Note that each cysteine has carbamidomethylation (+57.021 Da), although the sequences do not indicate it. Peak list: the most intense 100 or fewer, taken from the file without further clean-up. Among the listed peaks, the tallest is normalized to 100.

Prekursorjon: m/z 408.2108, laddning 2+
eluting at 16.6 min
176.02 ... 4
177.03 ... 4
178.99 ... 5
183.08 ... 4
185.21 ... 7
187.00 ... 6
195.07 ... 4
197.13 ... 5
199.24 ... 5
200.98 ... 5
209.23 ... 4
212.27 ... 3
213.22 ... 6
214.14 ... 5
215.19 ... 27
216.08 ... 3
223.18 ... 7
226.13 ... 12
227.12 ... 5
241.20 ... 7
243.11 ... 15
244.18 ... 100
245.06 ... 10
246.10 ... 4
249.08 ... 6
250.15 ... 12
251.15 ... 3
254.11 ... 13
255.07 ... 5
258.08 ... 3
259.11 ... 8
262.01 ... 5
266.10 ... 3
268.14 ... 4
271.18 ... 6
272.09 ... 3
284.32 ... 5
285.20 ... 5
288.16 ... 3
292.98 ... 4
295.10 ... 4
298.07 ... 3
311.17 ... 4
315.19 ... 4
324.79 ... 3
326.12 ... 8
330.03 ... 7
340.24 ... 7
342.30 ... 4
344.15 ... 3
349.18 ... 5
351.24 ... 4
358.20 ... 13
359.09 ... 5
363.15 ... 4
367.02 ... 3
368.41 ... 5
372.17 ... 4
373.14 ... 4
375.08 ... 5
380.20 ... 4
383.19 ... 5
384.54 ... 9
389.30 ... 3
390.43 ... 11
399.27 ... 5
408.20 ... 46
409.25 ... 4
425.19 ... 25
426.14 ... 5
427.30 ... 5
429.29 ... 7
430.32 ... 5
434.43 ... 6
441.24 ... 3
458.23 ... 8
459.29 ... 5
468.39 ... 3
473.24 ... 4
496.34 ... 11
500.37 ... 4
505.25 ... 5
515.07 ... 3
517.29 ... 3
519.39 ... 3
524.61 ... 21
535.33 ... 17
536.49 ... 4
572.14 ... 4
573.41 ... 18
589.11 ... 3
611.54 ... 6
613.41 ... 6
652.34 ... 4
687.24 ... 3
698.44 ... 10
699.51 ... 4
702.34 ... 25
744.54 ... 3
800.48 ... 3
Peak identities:
  244.18 y2
  215.19 a2
  702.34 y6
  573.41 y5
  243.11 b2
  358.20 b3
  226.13 y2-H2O
  458.23 y4
  340.24 b3-H2O
Assignment: IEDVDPK
Estimated probability: 95%
Runners-up: none close
Elemental formula: C35H58N8O14
Theoretical neutral mass: 814.4072 Da
Share of listed intensity explained: 29%
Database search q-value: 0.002
Observed mass: 814.407 Da

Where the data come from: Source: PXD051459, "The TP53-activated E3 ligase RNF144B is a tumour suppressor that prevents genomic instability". The sample was obtained from Mus musculus. The sample: material: oncogene-expressing (E1A, HRas G12V) mouse embryonic fibroblasts; genotype: control shRNA (Renilla); medium: DMEM with 10% FBS. Proteins were digested with trypsin. The measurements used Orbitrap Eclipse as the mass spectrometer and HCD for fragmentation. Fragment tolerance: 0.5 m/z.